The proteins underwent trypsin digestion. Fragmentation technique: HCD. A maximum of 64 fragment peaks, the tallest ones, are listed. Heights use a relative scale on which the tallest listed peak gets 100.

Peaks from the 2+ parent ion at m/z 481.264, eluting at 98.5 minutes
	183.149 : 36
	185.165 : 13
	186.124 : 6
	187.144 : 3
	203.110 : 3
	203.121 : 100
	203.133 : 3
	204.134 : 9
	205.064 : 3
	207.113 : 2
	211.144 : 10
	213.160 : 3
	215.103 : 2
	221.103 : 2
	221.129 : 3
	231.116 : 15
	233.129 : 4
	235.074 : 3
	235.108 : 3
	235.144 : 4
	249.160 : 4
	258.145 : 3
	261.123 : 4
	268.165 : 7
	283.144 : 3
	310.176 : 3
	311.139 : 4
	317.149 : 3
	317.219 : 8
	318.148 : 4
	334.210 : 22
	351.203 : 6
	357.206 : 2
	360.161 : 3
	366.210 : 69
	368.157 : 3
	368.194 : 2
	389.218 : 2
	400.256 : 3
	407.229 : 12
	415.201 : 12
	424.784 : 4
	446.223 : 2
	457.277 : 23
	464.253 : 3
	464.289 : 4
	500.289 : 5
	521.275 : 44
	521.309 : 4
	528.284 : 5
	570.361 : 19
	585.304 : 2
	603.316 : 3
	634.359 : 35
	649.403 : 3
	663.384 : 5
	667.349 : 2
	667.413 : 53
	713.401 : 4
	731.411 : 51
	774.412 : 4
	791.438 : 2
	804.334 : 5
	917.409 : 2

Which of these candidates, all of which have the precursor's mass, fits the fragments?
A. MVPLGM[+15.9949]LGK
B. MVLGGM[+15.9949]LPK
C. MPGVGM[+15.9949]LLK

Choose A, MVPLGM[+15.9949]LGK. Matched ions (b and y): 8 for A, 3 for B and 0 for C.

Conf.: 0.99
What each peak is: 204.134 y(2), 317.219 y(3), 464.253 y(4), 521.275 y(5), 634.359 y(6), 731.411 y(7), 366.210 y(7)++, 231.116 b(2), 186.124 y(2)-H2O, 400.256 y(4)-CH4SO, 457.277 y(5)-CH4SO, 570.361 y(6)-CH4SO, 667.413 y(7)-CH4SO, 334.210 y(7)-CH4SO++, 407.229 y(8)-NH3++, 203.121 a(2), 183.149 internal-PL-CO, 205.064 internal-GM[+15.9949], 211.144 internal-PL, 268.165 internal-PLG, 318.148 internal-LGM[+15.9949], 415.201 internal-PLGM[+15.9949], 528.284 internal-PLGM[+15.9949]L, 585.304 internal-PLGM[+15.9949]LG